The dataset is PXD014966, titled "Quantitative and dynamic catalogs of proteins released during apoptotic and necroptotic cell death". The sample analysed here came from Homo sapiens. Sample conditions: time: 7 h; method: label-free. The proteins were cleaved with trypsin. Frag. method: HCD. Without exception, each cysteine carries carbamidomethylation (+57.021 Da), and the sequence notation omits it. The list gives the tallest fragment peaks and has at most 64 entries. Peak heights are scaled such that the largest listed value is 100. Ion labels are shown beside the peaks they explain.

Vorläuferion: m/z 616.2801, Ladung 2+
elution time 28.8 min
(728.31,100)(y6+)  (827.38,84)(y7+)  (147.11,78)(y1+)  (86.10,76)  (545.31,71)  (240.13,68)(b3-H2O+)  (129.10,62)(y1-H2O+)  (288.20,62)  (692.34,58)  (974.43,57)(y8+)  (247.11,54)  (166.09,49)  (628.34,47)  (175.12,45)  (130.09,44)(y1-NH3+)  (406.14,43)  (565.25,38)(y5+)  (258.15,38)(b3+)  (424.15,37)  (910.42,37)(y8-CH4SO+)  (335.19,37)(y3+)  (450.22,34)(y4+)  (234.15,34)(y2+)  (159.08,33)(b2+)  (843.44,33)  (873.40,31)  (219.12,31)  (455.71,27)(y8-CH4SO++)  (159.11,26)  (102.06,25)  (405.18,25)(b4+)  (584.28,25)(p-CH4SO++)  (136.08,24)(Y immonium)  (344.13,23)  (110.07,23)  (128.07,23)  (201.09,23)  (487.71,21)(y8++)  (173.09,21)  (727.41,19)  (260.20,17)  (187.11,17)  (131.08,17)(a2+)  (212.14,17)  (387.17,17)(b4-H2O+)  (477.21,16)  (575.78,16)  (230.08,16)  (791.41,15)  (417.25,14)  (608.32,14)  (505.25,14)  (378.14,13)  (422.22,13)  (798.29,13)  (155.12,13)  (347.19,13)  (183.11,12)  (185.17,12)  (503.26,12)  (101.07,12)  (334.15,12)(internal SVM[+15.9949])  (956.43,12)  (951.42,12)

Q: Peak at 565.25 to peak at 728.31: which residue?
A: They sit 163.06 apart, and that matches tyrosine (Y) (residue mass 163.06).

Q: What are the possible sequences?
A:
1) ASVM[+15.9949]VYDDTSK	firm, 99%

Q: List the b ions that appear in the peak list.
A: b2, b3 and b4.